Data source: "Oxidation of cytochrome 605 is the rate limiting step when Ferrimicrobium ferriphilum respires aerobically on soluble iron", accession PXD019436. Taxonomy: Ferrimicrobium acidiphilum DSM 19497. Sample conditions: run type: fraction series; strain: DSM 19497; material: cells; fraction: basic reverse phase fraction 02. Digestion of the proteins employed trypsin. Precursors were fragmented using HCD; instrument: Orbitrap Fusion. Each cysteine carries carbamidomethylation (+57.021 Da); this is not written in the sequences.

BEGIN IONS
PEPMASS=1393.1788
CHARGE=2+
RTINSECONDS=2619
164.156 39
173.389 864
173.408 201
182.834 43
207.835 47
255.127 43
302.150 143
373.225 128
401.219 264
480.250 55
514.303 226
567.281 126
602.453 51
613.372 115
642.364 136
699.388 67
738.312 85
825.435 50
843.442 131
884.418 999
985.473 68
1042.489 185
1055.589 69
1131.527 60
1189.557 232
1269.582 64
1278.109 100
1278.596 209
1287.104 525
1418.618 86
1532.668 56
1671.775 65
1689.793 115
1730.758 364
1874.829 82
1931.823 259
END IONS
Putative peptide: VIPGFVIQGGSPTNNDFGTPGYSFADK - 99%
Chemical formula: C127H185N31O40
Precursor error: +1.3 ppm
Explained intensity: 64%
Taxon: Ferrimicrobium acidiphilum
Observed mass: 2784.343 Da
Fragment ions:
884.418 y8
1287.104 y25(2+)
1730.758 y16
401.219 int. PGFV
1189.557 y11
514.303 b5
1278.596 y25-NH3(2+)
1042.489 y10
302.150 int. PGF
642.364 int. PGFVIQ
567.281 y5
613.372 b6
1278.109 y25-H2O(2+)
1418.618 y13
1874.829 y18
1055.589 b11
985.473 y9
1532.668 y14
480.250 y4